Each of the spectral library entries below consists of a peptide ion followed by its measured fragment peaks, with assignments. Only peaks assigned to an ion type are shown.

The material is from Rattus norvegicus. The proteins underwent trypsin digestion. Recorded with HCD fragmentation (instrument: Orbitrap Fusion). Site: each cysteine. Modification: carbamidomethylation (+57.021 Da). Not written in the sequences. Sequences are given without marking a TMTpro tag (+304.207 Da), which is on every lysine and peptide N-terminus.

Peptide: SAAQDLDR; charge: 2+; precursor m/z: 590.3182
157.109 2% y1-H2O,
158.092 11% y1-NH3,
175.119 100% y1,
229.118 4% internal-DL,
244.093 5% internal-QD,
273.119 14% y2-NH3,
290.146 4% y2,
305.214 8% tag ion,
315.130 3% internal-AQD,
386.203 5% y3-NH3,
392.246 8% b1,
403.230 61% y3,
463.283 15% b2,
501.230 4% y4-NH3,
506.325 3% a3,
518.256 5% y4,
534.320 14% b3,
662.377 6% b4,
717.353 3% y6,
777.405 28% b5,
788.388 5% y7,
890.489 3% b6,
1005.515 7% b7
How sure: 99%

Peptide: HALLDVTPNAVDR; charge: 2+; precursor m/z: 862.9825
158.092 10% y1-NH3,
175.119 83% y1,
212.103 12% internal-PN,
273.120 9% y2-NH3,
283.140 14% internal-PNA,
305.214 77% tag ion,
382.208 9% internal-PNAV,
414.278 48% a1,
442.273 84% b1,
460.251 10% y4,
485.315 13% a2,
497.235 9% internal-PNAVD,
513.310 51% b2,
598.400 10% a3,
626.394 34% b3,
654.320 11% y6-NH3,
671.347 41% y6,
739.479 22% b4,
772.394 15% y7,
854.505 32% b5,
871.462 100% y8,
953.573 15% b6,
986.489 28% y9,
1036.610 9% b7-H2O,
1054.621 13% b7,
1099.573 21% y10,
1212.656 31% y11,
1283.694 42% y12
How sure: 99%

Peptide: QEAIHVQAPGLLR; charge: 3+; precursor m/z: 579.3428
155.082 8% internal-PG,
158.092 5% y1-NH3,
175.119 35% y1,
209.140 21% internal-HV-CO,
223.155 3% internal-IH-CO,
228.134 5% internal-VQ,
237.135 15% internal-HV,
251.150 5% internal-IH,
268.166 17% internal-PGL,
271.176 7% y2-NH3,
278.185 3% y5^2+,
288.203 4% y2,
305.215 6% tag ion,
365.193 3% internal-HVQ,
381.250 7% internal-PGLL,
405.278 3% a1,
433.273 20% b1,
436.230 4% internal-HVQA,
442.252 53% b5^2+,
458.309 5% y4,
491.786 12% b6^2+,
495.796 10% y9^2+,
534.321 5% a2,
538.335 20% y5-NH3,
555.361 53% y5,
555.815 12% b7^2+,
562.316 46% b2,
591.334 6% b8^2+,
605.358 11% a3,
609.372 6% y6-NH3,
626.399 32% y6,
633.353 100% b3,
668.371 4% b10^2+,
718.442 16% a4,
737.431 15% y7-NH3,
746.437 96% b4,
754.457 68% y7,
853.526 56% y8,
883.496 4% b5,
990.585 28% y9,
1103.668 6% y10,
1174.705 4% y11,
1303.748 5% y12
How sure: 99%

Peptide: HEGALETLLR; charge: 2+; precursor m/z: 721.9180
158.092 18% y1-NH3,
175.119 100% y1,
271.176 22% y2-NH3,
288.203 12% y2,
305.215 37% tag ion,
326.171 9% internal-LET-H2O,
344.182 9% internal-LET,
384.260 10% y3-NH3,
401.287 15% y3,
406.733 30% b5^2+,
414.279 33% a1,
442.273 53% b1,
471.254 52% b6^2+,
502.335 76% y4,
512.773 68% b7-H2O^2+,
521.778 33% b7^2+,
543.321 9% a2,
569.315 8% b8-H2O^2+,
571.316 28% b2,
628.337 9% b3,
631.378 10% y5,
671.379 8% a4,
699.375 31% b4,
713.412 9% prec-NH3^2+,
744.461 11% y6,
812.458 17% b5,
872.520 83% y8,
941.502 19% b6,
983.554 7% y9-H2O,
1001.562 53% y9,
1024.539 15% b7-H2O,
1042.549 9% b7
How sure: 99%